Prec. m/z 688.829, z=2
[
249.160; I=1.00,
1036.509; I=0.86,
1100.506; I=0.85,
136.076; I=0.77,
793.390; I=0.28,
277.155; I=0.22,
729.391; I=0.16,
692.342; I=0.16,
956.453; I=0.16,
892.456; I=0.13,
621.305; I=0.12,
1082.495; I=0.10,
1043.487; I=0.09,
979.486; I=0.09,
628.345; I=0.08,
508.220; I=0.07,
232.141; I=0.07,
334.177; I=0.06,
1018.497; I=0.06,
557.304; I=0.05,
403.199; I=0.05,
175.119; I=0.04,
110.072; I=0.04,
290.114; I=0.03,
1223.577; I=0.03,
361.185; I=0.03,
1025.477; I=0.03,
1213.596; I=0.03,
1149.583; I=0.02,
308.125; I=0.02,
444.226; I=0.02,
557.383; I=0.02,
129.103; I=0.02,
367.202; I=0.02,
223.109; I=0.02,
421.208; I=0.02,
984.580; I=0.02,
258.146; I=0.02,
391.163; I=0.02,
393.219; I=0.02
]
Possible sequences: {"YIGSYTALM(ox)EGR": "99%"}
PTMs: oxidation on M9
Chemical formula: C60H93N15O20S
Intensity explained: 95%
Backbone bonds with an ion: 11 of 11
Protein match: Acetate kinase (ackA, A0ABD0BSG2)
Observed mass: 1375.643 Da
Order not fixed by the main ion series: none
Annotated peaks:
mz,ion
175.119,y1
232.141,y2
361.185,y3
508.220,y4
621.305,y5
692.342,y6
793.390,y7
956.453,y8
1043.487,y9
1100.506,y10
1213.596,y11
277.155,b2
334.177,b3
421.208,b4
557.304,y5-CH4SO
628.345,y6-CH4SO
729.391,y7-CH4SO
892.456,y8-CH4SO
979.486,y9-CH4SO
1025.477,y9-H2O
1036.509,y10-CH4SO
1082.495,y10-H2O
403.199,b4-H2O
249.160,a2
258.146,internal IGS
290.114,internal GSY-H2O
308.125,internal GSY
136.076,imm(Y)

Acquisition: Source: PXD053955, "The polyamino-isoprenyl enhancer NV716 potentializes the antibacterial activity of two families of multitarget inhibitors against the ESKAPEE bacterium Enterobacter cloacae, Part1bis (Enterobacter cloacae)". The sample derives from Enterobacter cloacae. Proteolytic enzyme: trypsin. Instrument of acquisition: Q Exactive Plus. Note that fragments of known charge are reported as if singly charged.